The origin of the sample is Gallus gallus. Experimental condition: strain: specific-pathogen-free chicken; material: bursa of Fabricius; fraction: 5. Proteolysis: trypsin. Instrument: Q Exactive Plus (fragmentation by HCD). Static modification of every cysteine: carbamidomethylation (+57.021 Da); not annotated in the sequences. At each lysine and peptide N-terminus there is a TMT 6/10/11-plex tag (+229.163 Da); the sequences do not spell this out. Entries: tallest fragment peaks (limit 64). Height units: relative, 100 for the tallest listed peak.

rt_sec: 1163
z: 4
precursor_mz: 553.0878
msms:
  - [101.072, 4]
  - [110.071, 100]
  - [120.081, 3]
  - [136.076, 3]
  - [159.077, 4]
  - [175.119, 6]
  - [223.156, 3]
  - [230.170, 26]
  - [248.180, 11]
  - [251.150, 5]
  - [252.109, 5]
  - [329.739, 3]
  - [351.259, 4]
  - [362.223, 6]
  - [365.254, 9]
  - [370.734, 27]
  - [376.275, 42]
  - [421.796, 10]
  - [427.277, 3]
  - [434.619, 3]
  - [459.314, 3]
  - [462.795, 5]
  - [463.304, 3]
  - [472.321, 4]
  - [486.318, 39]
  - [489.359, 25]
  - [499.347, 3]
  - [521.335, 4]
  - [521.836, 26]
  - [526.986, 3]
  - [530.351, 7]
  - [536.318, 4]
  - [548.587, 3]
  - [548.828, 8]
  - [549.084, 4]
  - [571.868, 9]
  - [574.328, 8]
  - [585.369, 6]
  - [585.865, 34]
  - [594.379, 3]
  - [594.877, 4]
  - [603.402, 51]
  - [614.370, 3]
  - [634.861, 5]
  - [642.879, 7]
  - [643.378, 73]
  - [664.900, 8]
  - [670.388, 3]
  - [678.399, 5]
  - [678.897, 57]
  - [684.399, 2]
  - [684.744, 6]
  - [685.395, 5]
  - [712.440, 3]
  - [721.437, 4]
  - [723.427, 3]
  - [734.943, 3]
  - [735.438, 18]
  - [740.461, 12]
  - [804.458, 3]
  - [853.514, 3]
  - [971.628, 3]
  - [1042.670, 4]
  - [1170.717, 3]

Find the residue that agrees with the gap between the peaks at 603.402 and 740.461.
The gap amounts to 137.059; the matching residue is histidine (H) at residue mass 137.059.

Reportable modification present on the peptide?
Yes, record deamidation on N8.

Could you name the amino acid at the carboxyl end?
That is lysine (K).

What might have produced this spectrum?
KAALEAQN(deam)ALHNIK
Match confidence: confident

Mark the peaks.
{"101.072": "immonium Q", "110.071": "immonium H", "223.156": "int. LH-CO", "230.170": "cleaved tag", "251.150": "int. LH", "252.109": "int. HN", "329.739": "b2++", "362.223": "y4-NH3++", "365.254": "b3++", "370.734": "y4++", "376.275": "y1", "421.796": "b4++", "427.277": "y5++", "462.795": "y6++", "486.318": "b5++", "489.359": "y2", "521.836": "b6++", "536.318": "b11+++", "548.587": "parent-H2O++++", "548.828": "parent-NH3++++", "549.084": "parent-NH3++++ 13C", "574.328": "b12+++", "585.865": "b7++", "603.402": "y3", "634.861": "b8-NH3++", "643.378": "b8++", "670.388": "b9-NH3++", "678.897": "b9++", "723.427": "y4-NH3", "735.438": "b10++", "740.461": "y4", "971.628": "b5", "1042.670": "b6", "1170.717": "b7"}

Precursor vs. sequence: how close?
Calculation gives m/z 553.0872, hence an error of +1.0 ppm.

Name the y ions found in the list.
y1, y2, y3, y4, y5 and y6.

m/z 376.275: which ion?
m/z 376.275 represents y1, namely the last residue (K), charge 1+.